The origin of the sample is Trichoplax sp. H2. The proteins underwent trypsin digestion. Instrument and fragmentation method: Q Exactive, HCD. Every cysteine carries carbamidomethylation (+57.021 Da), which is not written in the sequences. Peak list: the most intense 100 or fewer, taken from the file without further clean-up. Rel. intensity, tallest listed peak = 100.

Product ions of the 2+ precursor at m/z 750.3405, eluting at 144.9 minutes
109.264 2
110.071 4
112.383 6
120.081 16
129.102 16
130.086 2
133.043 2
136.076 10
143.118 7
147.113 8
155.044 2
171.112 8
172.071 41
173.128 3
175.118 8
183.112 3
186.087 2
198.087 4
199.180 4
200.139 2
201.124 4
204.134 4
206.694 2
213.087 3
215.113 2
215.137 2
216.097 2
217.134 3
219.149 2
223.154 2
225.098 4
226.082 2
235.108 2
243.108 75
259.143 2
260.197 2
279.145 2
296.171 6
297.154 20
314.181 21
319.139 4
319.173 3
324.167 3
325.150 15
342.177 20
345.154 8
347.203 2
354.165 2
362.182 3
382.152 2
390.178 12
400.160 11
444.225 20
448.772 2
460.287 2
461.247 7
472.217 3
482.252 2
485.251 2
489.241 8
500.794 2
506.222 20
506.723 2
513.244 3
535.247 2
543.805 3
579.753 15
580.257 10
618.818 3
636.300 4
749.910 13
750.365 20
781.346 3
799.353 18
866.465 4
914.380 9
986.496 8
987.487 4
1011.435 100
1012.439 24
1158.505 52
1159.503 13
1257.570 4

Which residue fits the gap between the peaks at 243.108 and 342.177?
Peak-to-peak difference 99.069; matches valine (V), residue mass 99.068.

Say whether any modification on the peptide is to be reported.
Negative.

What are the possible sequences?
GNAVFPDYTSESGR
Assignment confidence: 99%
Could also be: none found

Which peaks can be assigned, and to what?
120.08 (immonium F), 136.08 (immonium Y), 143.12 (int(AV-CO)), 155.04 (b2-NH3), 171.11 (int(AV)), 172.07 (b2), 175.12 (y1), 186.09 (int(NA)), 213.09 (int(PD)), 215.11 (a3), 225.10 (b3-H2O), 226.08 (b3-NH3), 243.11 (b3), 314.18 (a4), 319.17 (y3), 324.17 (b4-H2O), 325.15 (b4-NH3), 342.18 (b4), 461.25 (a5), 472.22 (b5-NH3), 489.24 (b5), 506.22 (y9 2+), 506.72 (y9 2+ isotope), 535.25 (y5), 579.75 (y10 2+), 580.26 (y10 2+ isotope), 636.30 (y6), 781.35 (y7-H2O), 799.35 (y7), 914.38 (y8), 1011.44 (y9), 1012.44 (y9 isotope), 1158.51 (y10), 1159.50 (y10 isotope), 1257.57 (y11)

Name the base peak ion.
m/z 1011.435, ion y9, the last 9 residues (PDYTSESGR), charge 1+.